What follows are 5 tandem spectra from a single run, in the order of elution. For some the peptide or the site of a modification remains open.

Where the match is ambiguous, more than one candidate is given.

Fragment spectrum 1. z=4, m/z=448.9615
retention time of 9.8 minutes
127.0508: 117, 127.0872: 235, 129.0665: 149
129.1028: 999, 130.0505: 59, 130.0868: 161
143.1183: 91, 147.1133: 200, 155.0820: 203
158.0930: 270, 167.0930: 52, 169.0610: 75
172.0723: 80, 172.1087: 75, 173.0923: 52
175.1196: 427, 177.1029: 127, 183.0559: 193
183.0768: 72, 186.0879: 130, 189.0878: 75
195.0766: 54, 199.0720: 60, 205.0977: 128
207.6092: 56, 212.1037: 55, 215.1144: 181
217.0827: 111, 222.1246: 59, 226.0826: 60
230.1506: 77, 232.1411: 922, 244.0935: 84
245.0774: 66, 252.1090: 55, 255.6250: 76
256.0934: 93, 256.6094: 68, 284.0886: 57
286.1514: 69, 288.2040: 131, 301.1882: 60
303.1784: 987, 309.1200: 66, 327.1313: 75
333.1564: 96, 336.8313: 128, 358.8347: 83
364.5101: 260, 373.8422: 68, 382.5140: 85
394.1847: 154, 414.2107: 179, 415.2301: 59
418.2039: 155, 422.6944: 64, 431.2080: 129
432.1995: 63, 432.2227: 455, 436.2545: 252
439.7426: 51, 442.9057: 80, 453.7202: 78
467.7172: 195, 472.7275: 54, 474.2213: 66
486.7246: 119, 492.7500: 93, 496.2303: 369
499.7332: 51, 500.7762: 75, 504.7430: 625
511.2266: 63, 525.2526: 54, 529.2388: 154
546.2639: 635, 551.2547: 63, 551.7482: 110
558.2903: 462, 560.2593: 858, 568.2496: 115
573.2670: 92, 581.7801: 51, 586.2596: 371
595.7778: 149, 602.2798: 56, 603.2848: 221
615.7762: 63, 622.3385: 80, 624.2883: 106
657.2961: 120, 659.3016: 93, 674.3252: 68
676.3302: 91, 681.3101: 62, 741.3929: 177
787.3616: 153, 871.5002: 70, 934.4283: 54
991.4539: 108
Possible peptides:
- FGQGAHH[Carbamidomethyl]AAGQAGNEAGR (long shot, 35%)
- FGQGAH[Carbamidomethyl]HAAGQAGNEAGR (long shot, 35%)
The fragments leave the site open.
Precursor neutral mass: 1791.817 Da
Peak assignments for the first candidate:
- internal GA, 129.0665
- y1-NH3+, 158.0930
- internal GN, 172.0723
- y1+, 175.1196
- a2+, 177.1029
- internal GQ, 186.0879
- b2+, 205.0977
- y4-H2O++, 207.6092
- y2-NH3+, 215.1144
- internal NE-H2O, 226.0826
- y2+, 232.1411
- internal NE, 244.0935
- y3-NH3+, 286.1514
- y3+, 303.1784
- b3+, 333.1564
- b11+++, 373.8422
- internal QGAH, 394.1847
- y4-H2O+, 414.2107
- b8++, 432.1995
- y4+, 432.2227
- b9++, 467.7172
- internal AHH[Carbamidomethyl]A, 474.2213
- b10++, 496.2303
- y5-NH3+, 529.2388
- y5+, 546.2639
- b11-H2O++, 551.2547
- b11-NH3++, 551.7482
- b11++, 560.2593
- y6-NH3+, 586.2596
- b12++, 595.7778
- y6+, 603.2848
- b13-NH3++, 615.7762
- b13++, 624.2883
- y7-NH3+, 657.2961
- y7+, 674.3252
- b14++, 681.3101
- b9+, 934.4283
- b10+, 991.4539

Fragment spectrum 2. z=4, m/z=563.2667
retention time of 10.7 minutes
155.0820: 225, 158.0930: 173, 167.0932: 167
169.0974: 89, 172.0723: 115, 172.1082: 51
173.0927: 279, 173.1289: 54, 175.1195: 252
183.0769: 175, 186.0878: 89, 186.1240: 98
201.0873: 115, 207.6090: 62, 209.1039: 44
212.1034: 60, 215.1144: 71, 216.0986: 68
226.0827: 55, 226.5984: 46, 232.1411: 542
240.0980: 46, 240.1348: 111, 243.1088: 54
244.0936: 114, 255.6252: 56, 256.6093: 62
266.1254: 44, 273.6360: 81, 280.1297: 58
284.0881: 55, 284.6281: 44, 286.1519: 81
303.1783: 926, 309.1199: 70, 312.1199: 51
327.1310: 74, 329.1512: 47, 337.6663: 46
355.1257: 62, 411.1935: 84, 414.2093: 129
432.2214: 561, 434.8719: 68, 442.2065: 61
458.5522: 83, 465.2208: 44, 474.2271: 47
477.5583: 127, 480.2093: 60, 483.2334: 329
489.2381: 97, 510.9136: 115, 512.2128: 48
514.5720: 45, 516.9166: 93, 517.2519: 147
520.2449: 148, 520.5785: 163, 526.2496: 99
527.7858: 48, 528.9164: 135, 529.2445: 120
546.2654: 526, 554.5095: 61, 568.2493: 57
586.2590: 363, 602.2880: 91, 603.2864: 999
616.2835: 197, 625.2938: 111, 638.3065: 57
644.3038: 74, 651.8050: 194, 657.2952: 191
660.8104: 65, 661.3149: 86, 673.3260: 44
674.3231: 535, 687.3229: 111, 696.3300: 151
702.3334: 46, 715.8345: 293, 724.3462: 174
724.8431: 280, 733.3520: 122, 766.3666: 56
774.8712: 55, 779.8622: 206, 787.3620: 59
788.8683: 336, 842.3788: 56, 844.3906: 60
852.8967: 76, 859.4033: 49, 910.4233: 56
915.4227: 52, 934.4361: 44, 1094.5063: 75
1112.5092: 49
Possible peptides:
- EAEK[Carbamidomethyl]FGQGAHHAAGQAGNEAGR (toss-up, 50%)
- EAEKFGQGAH[Carbamidomethyl]HAAGQAGNEAGR (long shot, 15%)
The fragments leave the site open.
Precursor neutral mass: 2249.038 Da
Peak assignments for the first candidate:
- y1-NH3+, 158.0930
- internal GN, 172.0723
- a2+, 173.0927
- y1+, 175.1195
- b2-H2O+, 183.0769
- internal GQ, 186.0878
- b2+, 201.0873
- y4-H2O++, 207.6090
- internal AH, 209.1039
- y2-NH3+, 215.1144
- internal NE-CO, 216.0986
- internal NE-H2O, 226.0827
- y2+, 232.1411
- internal GQG, 243.1088
- internal NE, 244.0936
- internal GAH, 266.1254
- y5++, 273.6360
- y3-NH3+, 286.1519
- y3+, 303.1783
- b3-H2O+, 312.1199
- y7-NH3++, 329.1512
- y7++, 337.6663
- y4-H2O+, 414.2093
- y4+, 432.2214
- b15+++, 526.2496
- y5+, 546.2654
- y6-NH3+, 586.2590
- y6+, 603.2864
- b11-H2O++, 616.2835
- b11++, 625.2938
- y13++, 638.3065
- b5-H2O+, 644.3038
- b12-H2O++, 651.8050
- y7-NH3+, 657.2952
- b12++, 660.8104
- b12++ isotope, 661.3149
- y7+, 674.3231
- b13-H2O++, 687.3229
- b13++, 696.3300
- y15++, 702.3334
- b14-H2O++, 715.8345
- b14++, 724.8431
- y16++, 766.3666
- b15-H2O++, 779.8622
- b15++, 788.8683
- y9-NH3+, 842.3788
- b17-NH3++, 844.3906
- b17++, 852.8967
- y9+, 859.4033
- b10-H2O+, 1094.5063
- b10+, 1112.5092

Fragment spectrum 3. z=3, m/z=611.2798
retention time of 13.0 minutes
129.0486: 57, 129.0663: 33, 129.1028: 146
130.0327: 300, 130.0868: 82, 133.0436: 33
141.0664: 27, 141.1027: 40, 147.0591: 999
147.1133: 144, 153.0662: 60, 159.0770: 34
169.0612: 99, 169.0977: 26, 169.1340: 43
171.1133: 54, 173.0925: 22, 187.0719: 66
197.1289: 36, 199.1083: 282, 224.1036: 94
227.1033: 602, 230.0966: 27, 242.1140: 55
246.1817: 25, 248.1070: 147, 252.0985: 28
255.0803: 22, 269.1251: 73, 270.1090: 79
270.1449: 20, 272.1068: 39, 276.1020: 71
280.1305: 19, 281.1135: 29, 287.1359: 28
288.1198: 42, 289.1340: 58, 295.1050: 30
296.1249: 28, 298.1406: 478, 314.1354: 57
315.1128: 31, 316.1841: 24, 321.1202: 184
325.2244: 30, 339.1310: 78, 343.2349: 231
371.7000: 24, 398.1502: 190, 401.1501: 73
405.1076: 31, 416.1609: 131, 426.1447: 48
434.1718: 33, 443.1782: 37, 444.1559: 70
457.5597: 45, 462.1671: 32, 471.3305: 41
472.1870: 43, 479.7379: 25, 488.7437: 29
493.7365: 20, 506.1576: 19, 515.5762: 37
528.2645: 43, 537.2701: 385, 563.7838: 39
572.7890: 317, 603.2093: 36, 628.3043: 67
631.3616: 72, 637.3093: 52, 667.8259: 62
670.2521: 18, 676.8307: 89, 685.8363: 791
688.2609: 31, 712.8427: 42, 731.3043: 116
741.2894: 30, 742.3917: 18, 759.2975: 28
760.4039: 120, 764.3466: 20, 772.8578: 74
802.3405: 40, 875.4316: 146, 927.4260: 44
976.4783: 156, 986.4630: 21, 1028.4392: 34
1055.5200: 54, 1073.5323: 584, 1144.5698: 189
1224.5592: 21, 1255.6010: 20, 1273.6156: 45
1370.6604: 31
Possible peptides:
- EGTC[Propionamide]PEAPTDEC[Carbamidomethyl]KPVK (very likely, 90%)
Calculated monoisotopic mass: 1830.8128 Da; Explained intensity: 71%; Backbone bonds with an ion: 14 of 15; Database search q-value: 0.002; Taxon: Homo sapiens; Precursor neutral mass: 1830.818 Da; Residues the ladder does not order: E1-G2
Peak assignments:
- y1-H2O+, 129.1028
- y1-NH3+, 130.0868
- imm(C(cam)), 133.0436
- internal AP-CO, 141.1027
- y1+, 147.1133
- a2+, 159.0770
- b2-H2O+, 169.0612
- internal AP, 169.0977
- internal PV-CO, 169.1340
- internal PT-CO, 171.1133
- b2+, 187.0719
- internal PV, 197.1289
- internal PT, 199.1083
- internal PE, 227.1033
- y2+, 246.1817
- internal TC[Propionamide]-CO, 248.1070
- b3-H2O+, 270.1090
- internal APT, 270.1449
- internal C[Propionamide]P, 272.1068
- internal TC[Propionamide], 276.1020
- internal PEA-H2O, 280.1305
- b3+, 288.1198
- internal C[Carbamidomethyl]K, 289.1340
- internal PTD-H2O, 296.1249
- internal PEA, 298.1406
- internal PTD, 314.1354
- y5++, 316.1841
- y3-H2O+, 325.2244
- y3+, 343.2349
- y6-H2O++, 371.7000
- internal C[Propionamide]PE, 401.1501
- internal DEC[Carbamidomethyl], 405.1076
- a4+, 434.1718
- internal PTDE, 443.1782
- b4-H2O+, 444.1559
- b4+, 462.1671
- y4+, 471.3305
- internal C[Propionamide]PEA, 472.1870
- y8-H2O++, 479.7379
- y8++, 488.7437
- internal TDEC[Carbamidomethyl], 506.1576
- y13+++, 515.5762
- y9-H2O++, 528.2645
- y9++, 537.2701
- y10-H2O++, 563.7838
- y10++, 572.7890
- internal PTDEC[Carbamidomethyl], 603.2093
- y11-H2O++, 628.3043
- y5+, 631.3616
- y11++, 637.3093
- b6-H2O+, 670.2521
- y12-H2O++, 676.8307
- y12++, 685.8363
- b6+, 688.2609
- a7+, 731.3043
- b7-H2O+, 741.2894
- y6-H2O+, 742.3917
- b7+, 759.2975
- y6+, 760.4039
- y13-NH3++, 764.3466
- y13++, 772.8578
- y7+, 875.4316
- y8+, 976.4783
- y9-H2O+, 1055.5200
- y9+, 1073.5323
- y10+, 1144.5698
- y11-H2O+, 1255.6010
- y11+, 1273.6156
- y12+, 1370.6604

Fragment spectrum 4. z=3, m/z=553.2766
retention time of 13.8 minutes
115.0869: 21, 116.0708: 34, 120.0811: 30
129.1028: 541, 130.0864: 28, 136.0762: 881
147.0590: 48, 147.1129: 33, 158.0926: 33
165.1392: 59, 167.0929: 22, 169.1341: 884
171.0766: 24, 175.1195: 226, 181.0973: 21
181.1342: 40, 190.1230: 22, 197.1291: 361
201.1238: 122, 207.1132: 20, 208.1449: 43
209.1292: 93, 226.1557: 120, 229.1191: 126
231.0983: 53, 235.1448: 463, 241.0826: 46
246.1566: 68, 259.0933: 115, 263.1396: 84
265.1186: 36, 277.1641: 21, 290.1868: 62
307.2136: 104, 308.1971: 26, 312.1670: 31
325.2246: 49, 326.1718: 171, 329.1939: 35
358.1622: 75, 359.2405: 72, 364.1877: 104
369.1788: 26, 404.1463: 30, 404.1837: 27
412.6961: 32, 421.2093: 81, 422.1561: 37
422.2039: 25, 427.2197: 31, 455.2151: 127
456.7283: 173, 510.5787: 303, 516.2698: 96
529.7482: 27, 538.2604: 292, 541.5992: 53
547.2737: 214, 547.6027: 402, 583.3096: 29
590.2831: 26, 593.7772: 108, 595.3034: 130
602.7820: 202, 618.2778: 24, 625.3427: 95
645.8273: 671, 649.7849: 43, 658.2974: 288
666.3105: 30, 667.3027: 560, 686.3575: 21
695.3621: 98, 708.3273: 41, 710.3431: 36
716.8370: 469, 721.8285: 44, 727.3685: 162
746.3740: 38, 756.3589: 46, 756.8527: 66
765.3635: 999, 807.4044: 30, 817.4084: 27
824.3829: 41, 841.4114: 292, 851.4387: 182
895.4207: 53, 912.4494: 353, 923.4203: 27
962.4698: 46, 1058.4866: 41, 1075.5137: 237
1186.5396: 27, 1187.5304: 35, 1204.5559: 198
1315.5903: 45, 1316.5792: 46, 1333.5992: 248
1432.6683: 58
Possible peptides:
- KPVEEYANC[Carbamidomethyl]HLARA (near certain, 99%)
Calculated monoisotopic mass: 1656.8042 Da; Explained intensity: 73%; Backbone bonds with an ion: 9 of 13; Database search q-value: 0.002; Taxon: Homo sapiens; Precursor neutral mass: 1656.808 Da; Residues the ladder does not order: C9-A12, R13-A14
Peak assignments:
- imm(Y), 136.0762
- internal PV-CO, 169.1341
- internal PV, 197.1291
- internal VE-CO, 201.1238
- b2-H2O+, 208.1449
- b2-NH3+, 209.1292
- b2+, 226.1557
- internal VE, 229.1191
- internal EE-CO, 231.0983
- internal EE-H2O, 241.0826
- y2+, 246.1566
- internal EE, 259.0933
- b3-H2O+, 307.2136
- b3-NH3+, 308.1971
- b3+, 325.2246
- internal PVE, 326.1718
- internal VEE, 358.1622
- y6++, 364.1877
- internal EEY-H2O, 404.1463
- y7-NH3++, 412.6961
- y7++, 421.2093
- internal EEY, 422.1561
- internal PVEE, 455.2151
- y8++, 456.7283
- y13+++, 510.5787
- y9-NH3++, 529.7482
- y9++, 538.2604
- precursor-H2O+++, 547.2737
- precursor-NH3+++, 547.6027
- b5+, 583.3096
- y10-H2O++, 593.7772
- y10++, 602.7820
- internal PVEEY, 618.2778
- y11-H2O++, 658.2974
- y11++, 667.3027
- y12-NH3++, 708.3273
- y6-NH3+, 710.3431
- y12++, 716.8370
- y6+, 727.3685
- b6+, 746.3740
- y13-H2O++, 756.3589
- y13-NH3++, 756.8527
- y13++, 765.3635
- b7+, 817.4084
- y7-NH3+, 824.3829
- y7+, 841.4114
- y8-NH3+, 895.4207
- y8+, 912.4494
- y9-NH3+, 1058.4866
- y9+, 1075.5137
- y10-H2O+, 1186.5396
- y10-NH3+, 1187.5304
- y10+, 1204.5559
- y11-H2O+, 1315.5903
- y11-NH3+, 1316.5792
- y11+, 1333.5992
- y12+, 1432.6683

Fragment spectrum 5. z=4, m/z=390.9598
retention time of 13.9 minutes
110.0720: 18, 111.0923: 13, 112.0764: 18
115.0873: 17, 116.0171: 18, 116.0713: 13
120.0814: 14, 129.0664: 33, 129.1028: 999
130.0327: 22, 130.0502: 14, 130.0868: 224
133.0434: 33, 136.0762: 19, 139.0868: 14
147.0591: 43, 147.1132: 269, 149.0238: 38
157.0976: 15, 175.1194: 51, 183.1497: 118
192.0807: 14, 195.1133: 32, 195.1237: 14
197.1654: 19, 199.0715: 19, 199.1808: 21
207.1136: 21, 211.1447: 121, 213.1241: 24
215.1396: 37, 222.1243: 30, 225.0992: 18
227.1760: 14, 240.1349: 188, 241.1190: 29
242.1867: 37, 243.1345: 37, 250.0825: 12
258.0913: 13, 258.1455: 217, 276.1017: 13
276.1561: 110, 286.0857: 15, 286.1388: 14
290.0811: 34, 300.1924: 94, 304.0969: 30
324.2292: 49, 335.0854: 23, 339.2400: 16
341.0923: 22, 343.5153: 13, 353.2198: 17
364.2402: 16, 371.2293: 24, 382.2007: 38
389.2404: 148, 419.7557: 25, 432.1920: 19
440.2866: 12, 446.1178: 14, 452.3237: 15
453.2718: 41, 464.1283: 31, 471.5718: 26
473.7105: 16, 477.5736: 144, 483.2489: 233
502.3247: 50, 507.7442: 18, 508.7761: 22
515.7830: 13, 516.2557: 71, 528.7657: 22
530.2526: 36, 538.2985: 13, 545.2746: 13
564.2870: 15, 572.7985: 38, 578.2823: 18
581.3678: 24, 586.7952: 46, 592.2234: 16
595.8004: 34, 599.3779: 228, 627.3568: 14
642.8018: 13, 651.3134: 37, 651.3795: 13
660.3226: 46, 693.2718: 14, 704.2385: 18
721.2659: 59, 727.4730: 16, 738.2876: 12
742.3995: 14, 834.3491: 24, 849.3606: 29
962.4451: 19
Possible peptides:
- LKEC[Propionamide]C[Carbamidomethyl]EKPLLEK (very likely, 90%)
Calculated monoisotopic mass: 1559.8051 Da; Explained intensity: 63%; Backbone bonds with an ion: 10 of 11; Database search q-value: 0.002; Taxon: Homo sapiens; Precursor neutral mass: 1559.810 Da; Residues the ladder does not order: C5-E6
Peak assignments:
- y1-H2O+, 129.1028
- y1-NH3+, 130.0868
- imm(C(cam)), 133.0434
- y1+, 147.1132
- y3++, 195.1237
- b2+, 242.1867
- y2-H2O+, 258.1455
- y2+, 276.1561
- y5++, 300.1924
- internal PLL, 324.2292
- internal KPL, 339.2400
- b3-H2O+, 353.2198
- y6++, 364.2402
- b3+, 371.2293
- y3+, 389.2404
- y7-H2O++, 419.7557
- internal KEC[Propionamide], 432.1920
- internal EC[Propionamide]C[Carbamidomethyl]-H2O, 446.1178
- internal KPLL, 452.3237
- internal PLLE, 453.2718
- internal EC[Propionamide]C[Carbamidomethyl], 464.1283
- y11+++, 483.2489
- y4+, 502.3247
- y8++, 508.7761
- b8++, 530.2526
- b4+, 545.2746
- b9-NH3++, 578.2823
- y5-H2O+, 581.3678
- b9++, 586.7952
- internal KEC[Propionamide]C[Carbamidomethyl], 592.2234
- y9++, 595.8004
- y5+, 599.3779
- y10-H2O++, 651.3134
- y10++, 660.3226
- y6+, 727.4730
- b6+, 834.3491
- b7+, 962.4451

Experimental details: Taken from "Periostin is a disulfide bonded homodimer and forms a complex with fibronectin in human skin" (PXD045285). The sample comes from Homo sapiens. Conditions of this sample: material: pulmonary fibroblasts; fraction: gel band 7; extract: silver-stained gel band, in-gel tryptic digest. The digest was prepared with trypsin. Data were collected with HCD fragmentation on Orbitrap Eclipse.